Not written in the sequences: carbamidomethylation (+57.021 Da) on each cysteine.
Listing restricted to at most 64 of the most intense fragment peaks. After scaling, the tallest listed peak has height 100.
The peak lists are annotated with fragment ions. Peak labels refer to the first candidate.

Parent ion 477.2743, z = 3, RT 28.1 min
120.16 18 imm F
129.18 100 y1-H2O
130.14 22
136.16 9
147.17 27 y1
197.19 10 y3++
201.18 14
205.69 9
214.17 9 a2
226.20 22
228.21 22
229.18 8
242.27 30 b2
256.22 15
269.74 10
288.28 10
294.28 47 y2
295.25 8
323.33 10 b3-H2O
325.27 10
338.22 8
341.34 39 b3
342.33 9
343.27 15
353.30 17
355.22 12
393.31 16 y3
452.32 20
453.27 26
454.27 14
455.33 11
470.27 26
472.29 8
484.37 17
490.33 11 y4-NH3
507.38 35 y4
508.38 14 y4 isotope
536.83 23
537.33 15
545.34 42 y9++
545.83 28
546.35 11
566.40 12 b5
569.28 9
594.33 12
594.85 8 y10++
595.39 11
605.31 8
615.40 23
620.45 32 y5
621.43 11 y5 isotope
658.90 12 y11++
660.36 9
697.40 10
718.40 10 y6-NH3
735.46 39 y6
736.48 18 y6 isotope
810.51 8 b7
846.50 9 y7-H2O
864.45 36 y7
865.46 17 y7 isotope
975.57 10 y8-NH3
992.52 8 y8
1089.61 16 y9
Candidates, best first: {"LKVPQEDLNVFK": 0.99}
PTMs: none
Elemental formula: C66H108N16O19
Theoretical neutral mass: 1428.7977 Da
Backbone bonds with an ion: 11 of 11
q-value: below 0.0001
Taxon: Nitrosopumilus maritimus
Observed mass: 1428.801 Da

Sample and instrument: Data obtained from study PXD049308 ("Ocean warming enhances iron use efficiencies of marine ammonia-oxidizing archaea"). Derived from Nitrosopumilus maritimus SCM1. The sample: strain: SCM1; material: whole cells; medium: trace metal clean medium with 1 mM ammonia. Proteins were proteolysed with trypsin. The mass spectrometer used for acquisition was Orbitrap Fusion. Fragment tolerance: 0.5 m/z.